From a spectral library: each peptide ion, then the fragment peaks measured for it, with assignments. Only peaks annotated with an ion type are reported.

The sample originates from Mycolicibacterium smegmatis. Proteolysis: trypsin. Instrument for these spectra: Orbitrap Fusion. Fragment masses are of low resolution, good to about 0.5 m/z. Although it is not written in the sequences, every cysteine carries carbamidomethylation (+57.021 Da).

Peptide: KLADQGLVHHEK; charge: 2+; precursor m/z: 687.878
1247.6;103[y11 isotope] 1246.7;307[y11] 1134.6;170[y10 isotope] 1133.6;394[y10] 1100.6;62[b10 isotope] 1099.6;138[b10] 1071.7;71[a10] 1062.6;245[y9]
963.5;83[b9 isotope] 962.6;391[b9] 947.5;129[y8] 934.6;153[a9] 931.5;101[y8-NH3 isotope] 930.5;188[y8-NH3] 825.4;119[b8] 819.5;271[y7]
726.4;103[b7] 709.4;54[b7-NH3] 679.2;260[precursor-H2O^2] 650.2;79[y5 isotope] 649.4;187[y5] 631.4;59[y5-H2O] 624.0;190[y11^2] 614.9;206[b11^2 or y11-H2O^2]
567.4;160[y10^2] 550.4;543[y4] 474.3;53[y8^2] 429.2;63[b4 isotope] 428.2;210[b4] 413.3;401[y3] 313.2;126[b3] 295.3;74[b3-H2O]
285.1;81[a3] 276.2;139[y2] 258.1;195[y2-H2O] 242.2;103[b2] 225.2;123[b2-NH3] 224.2;90[b2-H2O] 129.1;999[y1-H2O]
P(correct): 99%

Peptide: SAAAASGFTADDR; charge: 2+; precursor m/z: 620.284
1081.5;102[y11] 1011.5;88[y10 isotope] 1010.5;264[y10] 992.5;69[y10-H2O] 940.4;192[y9 isotope] 939.4;626[y9] 869.5;104[y8 isotope] 868.4;999[y8]
782.4;110[y7 isotope] 781.5;498[y7] 724.3;202[y6] 663.3;56[b8] 611.6;159[precursor-H2O^2] 577.3;216[y5] 476.2;97[y4] 405.2;79[y3]
388.2;64[y3-NH3] 382.2;56[y7-H2O^2] 372.1;120[b5] 301.1;224[b4] 290.1;419[y2] 283.1;175[b4-H2O] 273.2;88[a4 or y2-NH3] 230.1;646[b3]
212.1;169[b3-H2O] 175.2;378[y1] 159.1;621[b2] 158.2;77[y1-NH3] 131.1;253[a2]
P(correct): 99%

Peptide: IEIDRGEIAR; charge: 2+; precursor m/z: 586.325
1042.6;75[y9-NH3 isotope] 1041.6;260[y9-NH3] 998.5;115[b9 isotope] 997.6;222[b9] 969.6;159[a9] 926.6;100[b8] 913.6;77[y8-NH3 isotope] 912.5;236[y8-NH3]
814.4;44[b7 isotope] 813.5;266[b7] 799.5;169[y7-NH3] 684.4;86[b6] 627.3;66[b5] 577.6;237[precursor-H2O^2] 545.3;207[y5] 529.8;100[y9^2]
465.4;550[y8^2] 359.2;196[y3] 351.2;999[y6^2] 246.0;62[y2] 243.1;268[b2] 229.2;70[y2-NH3] 215.1;197[a2] 175.1;475[y1]
158.0;67[y1-NH3] 157.1;40[y1-H2O]
P(correct): 99%